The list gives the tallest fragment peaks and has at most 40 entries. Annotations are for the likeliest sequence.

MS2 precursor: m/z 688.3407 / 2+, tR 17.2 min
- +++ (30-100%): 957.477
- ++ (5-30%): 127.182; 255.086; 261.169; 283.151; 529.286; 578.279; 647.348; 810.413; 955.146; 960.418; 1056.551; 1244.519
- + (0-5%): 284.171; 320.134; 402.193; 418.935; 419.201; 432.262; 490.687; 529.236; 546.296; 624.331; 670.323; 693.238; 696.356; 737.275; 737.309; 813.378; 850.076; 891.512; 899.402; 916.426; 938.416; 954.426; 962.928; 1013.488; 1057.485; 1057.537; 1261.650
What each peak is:
m/z 432.262: y4
m/z 546.296: y5
m/z 647.348: y6
m/z 810.413: y7
m/z 957.477: y8
m/z 1056.551: y9
m/z 419.201: b4
m/z 1057.485: b9
Candidate sequences: {"DGFVFYTNLGSR": "near certain"}
Modified residues: none
Calculated mass: 1374.6568 Da
Backbone bonds with an ion: 7 of 11
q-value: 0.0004
Measured neutral mass: 1374.667 Da

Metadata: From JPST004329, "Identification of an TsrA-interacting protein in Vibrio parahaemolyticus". Sample conditions: organism: Vibrio parahaemolyticus; strain: RIMD2210633. Proteins were subjected to digestion with trypsin.